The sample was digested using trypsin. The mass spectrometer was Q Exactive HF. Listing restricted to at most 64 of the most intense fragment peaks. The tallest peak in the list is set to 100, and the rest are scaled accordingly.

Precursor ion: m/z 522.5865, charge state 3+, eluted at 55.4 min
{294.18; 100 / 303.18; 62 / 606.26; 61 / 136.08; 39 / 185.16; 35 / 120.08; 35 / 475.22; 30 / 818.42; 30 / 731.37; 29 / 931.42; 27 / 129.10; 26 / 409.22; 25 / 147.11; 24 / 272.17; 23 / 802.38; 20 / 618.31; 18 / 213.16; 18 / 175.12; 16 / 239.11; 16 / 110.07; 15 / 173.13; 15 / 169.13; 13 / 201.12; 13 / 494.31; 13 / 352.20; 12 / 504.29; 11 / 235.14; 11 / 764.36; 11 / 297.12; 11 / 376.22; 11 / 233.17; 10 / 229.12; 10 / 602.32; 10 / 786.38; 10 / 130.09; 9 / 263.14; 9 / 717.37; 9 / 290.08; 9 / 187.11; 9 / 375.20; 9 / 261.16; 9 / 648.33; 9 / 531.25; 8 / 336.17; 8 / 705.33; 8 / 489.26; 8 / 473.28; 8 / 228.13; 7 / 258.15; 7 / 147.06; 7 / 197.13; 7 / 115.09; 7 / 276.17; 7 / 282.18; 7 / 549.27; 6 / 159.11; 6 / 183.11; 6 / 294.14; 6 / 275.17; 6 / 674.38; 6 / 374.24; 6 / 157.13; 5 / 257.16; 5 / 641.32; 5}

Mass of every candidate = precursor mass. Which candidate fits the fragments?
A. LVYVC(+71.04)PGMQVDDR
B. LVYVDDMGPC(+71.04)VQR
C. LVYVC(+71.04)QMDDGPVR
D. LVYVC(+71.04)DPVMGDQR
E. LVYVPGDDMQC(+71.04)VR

Choice D (LVYVC(+71.04)DPVMGDQR).

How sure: confident, 99%
Fragment matches: Y immonium = 136.08, y1 = 175.12, a2 = 185.16, b2 = 213.16, y2 = 303.18, b3 = 376.22, y4 = 475.22, y5 = 606.26, y6 = 705.33, b6 = 764.36, y7 = 802.38
Likely also present: VSLYNAVTVEDVQK, 3+, precursor 522.28. Ions: y1 = 147.11, b2 = 187.11, y2 = 275.17, y3 = 374.24, y4 = 489.26, y5 = 618.31, b6 = 648.33, y6 = 717.37, y7 = 818.42